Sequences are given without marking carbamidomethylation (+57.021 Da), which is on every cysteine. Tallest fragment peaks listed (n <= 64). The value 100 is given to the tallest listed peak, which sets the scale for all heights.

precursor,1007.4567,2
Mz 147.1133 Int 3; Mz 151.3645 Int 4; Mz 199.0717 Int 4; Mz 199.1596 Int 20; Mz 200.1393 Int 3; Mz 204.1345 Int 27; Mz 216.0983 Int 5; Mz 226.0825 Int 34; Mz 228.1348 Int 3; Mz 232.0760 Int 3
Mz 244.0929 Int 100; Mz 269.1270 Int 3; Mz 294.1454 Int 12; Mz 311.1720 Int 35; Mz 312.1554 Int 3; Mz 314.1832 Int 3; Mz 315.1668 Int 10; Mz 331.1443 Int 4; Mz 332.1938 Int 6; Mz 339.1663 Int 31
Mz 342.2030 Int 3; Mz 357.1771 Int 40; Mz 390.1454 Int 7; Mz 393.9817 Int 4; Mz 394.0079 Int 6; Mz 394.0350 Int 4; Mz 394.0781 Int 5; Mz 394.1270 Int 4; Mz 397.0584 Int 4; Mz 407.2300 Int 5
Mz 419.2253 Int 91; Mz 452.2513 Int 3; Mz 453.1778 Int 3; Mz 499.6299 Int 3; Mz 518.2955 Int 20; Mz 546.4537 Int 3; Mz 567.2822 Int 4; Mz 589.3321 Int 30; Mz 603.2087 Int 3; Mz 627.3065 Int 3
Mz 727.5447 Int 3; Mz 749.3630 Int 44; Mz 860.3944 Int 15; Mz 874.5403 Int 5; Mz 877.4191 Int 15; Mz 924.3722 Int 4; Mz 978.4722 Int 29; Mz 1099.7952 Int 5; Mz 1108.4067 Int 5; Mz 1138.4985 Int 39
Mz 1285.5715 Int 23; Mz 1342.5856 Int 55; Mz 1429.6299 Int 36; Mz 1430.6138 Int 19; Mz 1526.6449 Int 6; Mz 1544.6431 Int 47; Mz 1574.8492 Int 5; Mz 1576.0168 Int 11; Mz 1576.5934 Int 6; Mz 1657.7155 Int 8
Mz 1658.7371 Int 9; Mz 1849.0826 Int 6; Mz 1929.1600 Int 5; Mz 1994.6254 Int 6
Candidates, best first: {"ENILDSGFCTQCAVSQGK": "99%"}
Elemental formula: C82H132N24O31S2
Monoisotopic mass: 2012.8932 Da
Mass error: +2.8 ppm
Matched intensity: 77%
Cleavages seen: 16 of 17
From protein: Polyphenol oxidase family protein (FUT82_12865, A0A0B7GXG0)
Residues whose order the peaks leave open: E1-N2
Explained peaks:
ion	m/z
y1	147.1133
y2	204.1345
y3	332.1938
y4	419.2253
y5	518.2955
y6	589.3321
y7	749.3630
y8	877.4191
y9	978.4722
y10	1138.4985
y11	1285.5715
y12	1342.5856
y13	1429.6299
y14	1544.6431
y15	1657.7155
b2	244.0929
b3	357.1771
y3-H2O	314.1832
y3-NH3	315.1668
y8-NH3	860.3944
y14-H2O	1526.6449
b2-H2O	226.0825
b3-H2O	339.1663
b4-H2O	452.2513
b5-H2O	567.2822
a2	216.0983
int NI-CO	200.1393
int NI	228.1348
int CA	232.0760
int CAV	331.1443
int ILD	342.2030
int CTQ	390.1454

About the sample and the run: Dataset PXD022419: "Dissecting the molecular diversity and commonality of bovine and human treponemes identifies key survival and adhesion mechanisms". Enzyme: trypsin. The peptides were measured on Q Exactive.